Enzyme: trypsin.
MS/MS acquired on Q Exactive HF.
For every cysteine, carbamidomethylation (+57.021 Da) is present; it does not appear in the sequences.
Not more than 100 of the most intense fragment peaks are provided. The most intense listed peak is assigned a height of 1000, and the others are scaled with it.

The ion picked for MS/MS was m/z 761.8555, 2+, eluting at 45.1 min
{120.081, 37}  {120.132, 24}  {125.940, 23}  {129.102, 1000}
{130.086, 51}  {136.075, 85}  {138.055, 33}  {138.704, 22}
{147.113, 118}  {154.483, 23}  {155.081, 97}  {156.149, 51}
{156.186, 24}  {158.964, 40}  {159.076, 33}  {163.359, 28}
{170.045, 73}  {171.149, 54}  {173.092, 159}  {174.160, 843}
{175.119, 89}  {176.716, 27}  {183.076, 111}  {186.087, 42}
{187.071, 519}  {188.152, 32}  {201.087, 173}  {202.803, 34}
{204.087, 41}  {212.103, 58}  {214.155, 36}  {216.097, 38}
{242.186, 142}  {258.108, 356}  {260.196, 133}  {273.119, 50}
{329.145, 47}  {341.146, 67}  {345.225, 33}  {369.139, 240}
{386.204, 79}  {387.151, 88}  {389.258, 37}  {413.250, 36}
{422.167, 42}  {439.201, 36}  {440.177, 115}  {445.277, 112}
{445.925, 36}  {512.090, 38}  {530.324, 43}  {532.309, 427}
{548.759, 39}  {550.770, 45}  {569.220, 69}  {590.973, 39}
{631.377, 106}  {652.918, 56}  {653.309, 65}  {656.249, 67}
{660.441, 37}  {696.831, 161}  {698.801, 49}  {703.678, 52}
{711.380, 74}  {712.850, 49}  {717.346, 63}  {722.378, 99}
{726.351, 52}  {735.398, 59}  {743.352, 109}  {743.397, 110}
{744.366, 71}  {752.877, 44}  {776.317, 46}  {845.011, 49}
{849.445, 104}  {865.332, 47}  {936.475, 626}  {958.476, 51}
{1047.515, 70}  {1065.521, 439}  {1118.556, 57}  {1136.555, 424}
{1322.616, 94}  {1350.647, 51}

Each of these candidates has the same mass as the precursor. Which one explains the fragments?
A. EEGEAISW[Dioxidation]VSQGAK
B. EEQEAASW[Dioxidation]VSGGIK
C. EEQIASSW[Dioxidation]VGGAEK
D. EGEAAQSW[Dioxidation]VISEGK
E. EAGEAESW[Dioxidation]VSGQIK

E: EAGEAESW[Dioxidation]VSGQIK.

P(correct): 90%
Assignments:
129.102  y1-H2O
130.086  y1-NH3
147.113  y1
159.076  internal GE-CO
173.092  a2
183.076  b2-H2O
186.087  internal GQ
187.071  internal GE
201.087  b2
242.186  y2-H2O
258.108  b3
260.196  y2
273.119  internal SGQ
329.145  internal AGEA
369.139  b4-H2O
386.204  internal SGQI
387.151  b4
440.177  b5-H2O
445.277  y4
532.309  y5
569.220  b6-H2O
631.377  y6
656.249  b7-H2O
849.445  y7
936.475  y8
1047.515  y9-H2O
1065.521  y9
1118.556  y10-H2O
1136.555  y10
1322.616  y12